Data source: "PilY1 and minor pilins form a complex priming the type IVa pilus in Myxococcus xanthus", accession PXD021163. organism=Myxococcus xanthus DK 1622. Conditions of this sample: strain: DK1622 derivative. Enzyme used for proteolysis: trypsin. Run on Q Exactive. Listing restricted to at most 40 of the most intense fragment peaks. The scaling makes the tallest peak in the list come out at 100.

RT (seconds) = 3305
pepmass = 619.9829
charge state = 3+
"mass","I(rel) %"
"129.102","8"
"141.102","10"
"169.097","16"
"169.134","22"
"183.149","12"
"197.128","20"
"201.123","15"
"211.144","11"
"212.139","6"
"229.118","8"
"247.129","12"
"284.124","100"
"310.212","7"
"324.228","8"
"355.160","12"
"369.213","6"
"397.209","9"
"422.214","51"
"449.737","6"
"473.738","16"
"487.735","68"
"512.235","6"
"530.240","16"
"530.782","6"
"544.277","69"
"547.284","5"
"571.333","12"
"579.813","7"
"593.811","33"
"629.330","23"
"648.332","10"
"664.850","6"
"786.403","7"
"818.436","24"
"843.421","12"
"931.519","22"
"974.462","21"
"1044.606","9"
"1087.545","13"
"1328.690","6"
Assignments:
- int(PAD), 284.12
- b10++, 544.28
- b9++, 487.74
- b8++, 422.21
- b11++, 593.81
- b12++, 629.33
- b9, 974.46
- int(AP), 169.10
- b10, 1087.55
- int(APAD), 355.16
- y2, 247.13
- b8, 843.42
- int(AP-CO), 141.10
- int(PADL), 397.21
- y2-H2O, 229.12
- b7, 786.40
- b13, 1328.69
- b13++, 664.85
- y5-H2O, 512.24
Top candidate: HLHQAQAGMLVAAPADLD
Assignment confidence: 0.90
Theoretical neutral mass: 1856.9203 Da
Mass error: +3.5 ppm
Share of listed intensity explained: 66%
Backbone bonds with an ion: 8 of 17
Protein match: Putative septation protein SpoVG (spoVG, Q1D295)
Taxon: Myxococcus xanthus
Precursor neutral mass: 1856.927 Da
Probable co-eluting peptide: VPILGITGTGGAGK, charge 2, m/z 620.87; its peaks: b2 197.13, b3 310.21, y7 547.28, y8 648.33, y10 818.44, y11 931.52, y12 1044.61